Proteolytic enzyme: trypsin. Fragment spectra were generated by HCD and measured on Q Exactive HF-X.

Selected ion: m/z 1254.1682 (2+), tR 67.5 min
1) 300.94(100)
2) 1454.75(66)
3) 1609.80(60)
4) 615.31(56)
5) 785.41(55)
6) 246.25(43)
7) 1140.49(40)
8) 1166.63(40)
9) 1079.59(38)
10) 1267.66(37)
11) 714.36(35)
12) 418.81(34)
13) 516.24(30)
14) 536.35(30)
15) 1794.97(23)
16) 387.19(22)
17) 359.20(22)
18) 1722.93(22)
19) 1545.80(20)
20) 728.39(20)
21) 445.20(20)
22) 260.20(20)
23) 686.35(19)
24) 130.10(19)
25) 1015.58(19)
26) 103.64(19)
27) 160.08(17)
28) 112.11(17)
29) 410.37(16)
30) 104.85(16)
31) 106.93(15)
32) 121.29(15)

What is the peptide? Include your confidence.
ASDIEVVAINDLTSPDM[Oxidation]LAYLLK
Match confidence: 99%

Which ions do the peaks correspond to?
{"260.20": "y(2)", "359.20": "a(4)", "387.19": "b(4)", "445.20": "int SDIE", "516.24": "b(5)", "536.35": "y(4)", "615.31": "b(6)", "714.36": "b(7)", "785.41": "b(8)", "1079.59": "y(9)", "1166.63": "y(10)", "1267.66": "y(11)", "1609.80": "y(14)", "1722.93": "y(15)"}